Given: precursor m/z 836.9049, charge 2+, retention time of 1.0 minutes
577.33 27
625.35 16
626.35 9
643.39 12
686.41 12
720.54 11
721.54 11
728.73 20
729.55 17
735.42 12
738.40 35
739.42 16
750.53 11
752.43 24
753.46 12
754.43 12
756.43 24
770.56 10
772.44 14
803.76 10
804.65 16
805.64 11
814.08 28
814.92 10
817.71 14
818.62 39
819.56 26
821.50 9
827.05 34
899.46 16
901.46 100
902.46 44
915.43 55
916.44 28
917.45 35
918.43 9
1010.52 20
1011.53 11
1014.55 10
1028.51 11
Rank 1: TIGGQDSLPNISDAER
Confidence: 90%
Also possible: none close
Modified residues: none
Molecular formula: C68H113N21O28
Calculated mass: 1671.8064 Da
Share of listed intensity explained: 25%
Bond coverage: 3 of 15
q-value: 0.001
Measured neutral mass: 1671.795 Da
Annotated peaks:
mz,ion
577.33,y5
754.43,b8-18
772.44,b8
901.46,y8
902.46,y8 iso1
1014.55,y9

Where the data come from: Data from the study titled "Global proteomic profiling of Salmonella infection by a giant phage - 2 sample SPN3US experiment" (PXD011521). The protease used was trypsin. The mass spectrometer used for acquisition was LTQ Orbitrap Velos. MS2 resolution: low (0.5 m/z tolerance).